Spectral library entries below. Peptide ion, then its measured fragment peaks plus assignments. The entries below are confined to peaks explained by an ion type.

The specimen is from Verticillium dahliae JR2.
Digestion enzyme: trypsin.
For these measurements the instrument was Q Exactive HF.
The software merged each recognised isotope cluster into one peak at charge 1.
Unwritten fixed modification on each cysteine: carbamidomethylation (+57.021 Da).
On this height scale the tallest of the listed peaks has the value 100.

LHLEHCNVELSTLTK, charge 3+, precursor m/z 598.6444
129.103/17.5(y1-H2O+)  130.087/16.3(y1-NH3+)  133.043/11.0(Imm-C(cam))  147.113/20.8(y1+)  215.139/11.2(internal-TL)  223.156/29.8(a2+)  230.150/8.0(y2-H2O+)  248.161/36.8(y2+)  251.150/100.0(b2+)  267.110/7.2(internal-EH)
275.080/8.7(internal-CN)  361.243/13.6(y3+)  362.181/9.8(internal-HLE-H2O)  364.234/14.0(b3+)  374.150/2.9(internal-CNV)  380.194/16.1(internal-HLE)  452.713/16.4(b7++)  462.291/10.7(y4+)  493.278/11.4(b4+)  502.244/4.3(b8++)
517.250/5.8(internal-HLEH)  540.219/2.9(internal-LEHC)  549.324/28.3(y5+)  602.341/3.4(a5+)  630.334/11.9(b5+)  651.321/7.4(y11++)  662.408/33.8(y6+)  773.440/12.4(y7-H2O+)  791.453/55.1(y7+)  890.510/12.9(y8+)
904.405/4.4(b7+)  1004.547/14.0(y9+)  1132.517/15.2(b9+)  1164.585/15.6(y10+)  1543.780/6.9(y13+)
Match probability: 0.99